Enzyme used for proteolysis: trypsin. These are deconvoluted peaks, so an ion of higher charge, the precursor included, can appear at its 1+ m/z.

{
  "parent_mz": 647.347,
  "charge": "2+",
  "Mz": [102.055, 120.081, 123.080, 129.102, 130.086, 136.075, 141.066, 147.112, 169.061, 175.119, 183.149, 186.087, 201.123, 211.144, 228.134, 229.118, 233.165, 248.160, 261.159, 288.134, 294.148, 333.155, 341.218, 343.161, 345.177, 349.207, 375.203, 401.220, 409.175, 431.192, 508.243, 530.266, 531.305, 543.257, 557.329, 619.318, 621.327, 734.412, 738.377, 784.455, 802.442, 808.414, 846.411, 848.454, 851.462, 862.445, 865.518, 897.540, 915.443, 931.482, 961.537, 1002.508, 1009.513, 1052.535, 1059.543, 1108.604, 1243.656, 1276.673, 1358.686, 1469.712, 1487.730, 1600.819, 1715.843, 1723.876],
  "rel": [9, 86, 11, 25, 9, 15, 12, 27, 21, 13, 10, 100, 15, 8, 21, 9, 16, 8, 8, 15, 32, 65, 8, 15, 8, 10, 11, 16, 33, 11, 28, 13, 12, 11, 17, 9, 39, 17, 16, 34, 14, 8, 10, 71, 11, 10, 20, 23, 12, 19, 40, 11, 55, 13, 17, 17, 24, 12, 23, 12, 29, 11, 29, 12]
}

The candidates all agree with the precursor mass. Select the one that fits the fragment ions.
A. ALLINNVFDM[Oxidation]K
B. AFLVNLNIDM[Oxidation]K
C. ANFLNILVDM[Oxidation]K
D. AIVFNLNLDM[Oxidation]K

Pick C, ANFLNILVDM[Oxidation]K. The matched b and y ions number 3 for A, 4 for B, 11 for C and 4 for D.

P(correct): 0.99
Interpreted peaks:
mz,ion
120.081,imm(F)
129.102,y1-H2O
130.086,y1-NH3
147.112,y1
169.061,b2-NH3
186.087,b2
228.134,int LN
233.165,int FL-CO
261.159,int FL
294.148,y2
333.155,b3
341.218,int LNI
345.177,y3-CH4SO
375.203,int NFL
409.175,y3
508.243,y4
543.257,b5-NH3
557.329,y5-CH4SO
621.327,y5
734.412,y6
784.455,y7-CH4SO
848.454,y7
897.540,y8-CH4SO
961.537,y8
1108.604,y9